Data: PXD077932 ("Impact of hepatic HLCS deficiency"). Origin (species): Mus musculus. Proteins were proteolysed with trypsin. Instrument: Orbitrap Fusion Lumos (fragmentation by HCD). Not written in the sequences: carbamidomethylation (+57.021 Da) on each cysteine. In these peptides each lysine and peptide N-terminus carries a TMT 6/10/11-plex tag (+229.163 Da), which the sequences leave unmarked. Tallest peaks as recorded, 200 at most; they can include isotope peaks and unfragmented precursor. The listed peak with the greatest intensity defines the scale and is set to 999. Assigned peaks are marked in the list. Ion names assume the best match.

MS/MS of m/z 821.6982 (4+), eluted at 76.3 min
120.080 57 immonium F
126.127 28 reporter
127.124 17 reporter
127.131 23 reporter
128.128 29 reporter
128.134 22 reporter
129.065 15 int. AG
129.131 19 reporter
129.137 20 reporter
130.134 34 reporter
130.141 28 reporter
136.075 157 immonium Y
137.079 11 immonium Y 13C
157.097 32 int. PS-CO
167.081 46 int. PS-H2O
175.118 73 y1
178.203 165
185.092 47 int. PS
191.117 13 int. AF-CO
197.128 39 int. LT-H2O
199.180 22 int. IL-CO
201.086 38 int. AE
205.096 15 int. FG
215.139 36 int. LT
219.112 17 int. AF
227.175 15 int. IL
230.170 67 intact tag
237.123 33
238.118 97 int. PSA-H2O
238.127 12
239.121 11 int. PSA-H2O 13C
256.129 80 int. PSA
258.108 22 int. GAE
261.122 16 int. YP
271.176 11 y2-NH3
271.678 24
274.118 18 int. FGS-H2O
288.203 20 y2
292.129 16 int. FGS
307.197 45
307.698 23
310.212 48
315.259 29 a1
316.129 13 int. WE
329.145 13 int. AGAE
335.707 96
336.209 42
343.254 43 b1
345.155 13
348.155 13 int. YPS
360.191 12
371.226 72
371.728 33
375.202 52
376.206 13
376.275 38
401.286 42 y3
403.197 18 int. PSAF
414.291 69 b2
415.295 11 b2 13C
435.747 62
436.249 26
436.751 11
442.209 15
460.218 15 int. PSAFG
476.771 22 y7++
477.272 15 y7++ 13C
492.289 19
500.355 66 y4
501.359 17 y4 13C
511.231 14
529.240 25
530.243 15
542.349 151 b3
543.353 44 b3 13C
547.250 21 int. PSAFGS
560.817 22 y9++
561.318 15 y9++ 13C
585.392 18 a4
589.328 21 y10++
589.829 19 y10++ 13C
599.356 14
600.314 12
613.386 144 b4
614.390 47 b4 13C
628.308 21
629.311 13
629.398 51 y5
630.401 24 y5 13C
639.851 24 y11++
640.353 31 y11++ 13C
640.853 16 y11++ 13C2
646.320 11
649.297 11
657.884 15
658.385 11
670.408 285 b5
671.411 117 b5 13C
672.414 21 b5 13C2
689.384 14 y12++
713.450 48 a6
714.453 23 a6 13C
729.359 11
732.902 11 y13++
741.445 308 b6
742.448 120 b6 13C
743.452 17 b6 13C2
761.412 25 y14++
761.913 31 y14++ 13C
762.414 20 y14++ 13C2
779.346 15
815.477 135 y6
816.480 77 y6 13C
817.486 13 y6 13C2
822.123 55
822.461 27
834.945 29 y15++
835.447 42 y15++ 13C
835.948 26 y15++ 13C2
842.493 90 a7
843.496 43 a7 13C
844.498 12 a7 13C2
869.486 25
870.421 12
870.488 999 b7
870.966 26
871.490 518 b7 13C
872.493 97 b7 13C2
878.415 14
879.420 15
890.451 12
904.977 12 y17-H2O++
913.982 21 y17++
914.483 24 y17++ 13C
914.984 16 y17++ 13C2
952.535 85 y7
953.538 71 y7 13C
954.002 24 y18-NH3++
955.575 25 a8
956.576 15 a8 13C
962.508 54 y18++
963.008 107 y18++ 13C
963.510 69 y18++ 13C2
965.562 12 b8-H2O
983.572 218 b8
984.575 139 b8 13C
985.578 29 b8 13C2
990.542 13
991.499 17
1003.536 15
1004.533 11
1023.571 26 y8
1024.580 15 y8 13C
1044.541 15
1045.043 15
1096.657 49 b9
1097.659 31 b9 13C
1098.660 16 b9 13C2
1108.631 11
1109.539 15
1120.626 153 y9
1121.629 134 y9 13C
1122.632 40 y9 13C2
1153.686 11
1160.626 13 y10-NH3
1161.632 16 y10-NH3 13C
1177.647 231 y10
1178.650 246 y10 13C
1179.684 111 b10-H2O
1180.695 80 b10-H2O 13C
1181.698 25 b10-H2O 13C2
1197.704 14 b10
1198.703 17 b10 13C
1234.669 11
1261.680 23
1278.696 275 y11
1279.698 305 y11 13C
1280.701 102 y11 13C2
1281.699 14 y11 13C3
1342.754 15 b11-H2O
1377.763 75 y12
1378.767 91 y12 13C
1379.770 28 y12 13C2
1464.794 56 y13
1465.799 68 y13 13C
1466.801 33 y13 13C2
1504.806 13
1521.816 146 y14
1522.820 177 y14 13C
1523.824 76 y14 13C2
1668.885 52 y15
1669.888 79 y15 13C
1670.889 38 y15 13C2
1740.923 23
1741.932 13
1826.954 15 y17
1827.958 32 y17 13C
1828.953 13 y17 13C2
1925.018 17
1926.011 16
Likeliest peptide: LAQAGAEILTYPSAFGSVTGPAHWEVLLR 99%
Theoretical neutral mass: 3282.7604 Da
Error: +1.0 ppm
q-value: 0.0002
Source protein: Deaminated glutathione amidase (Nit1, Q8VDK1)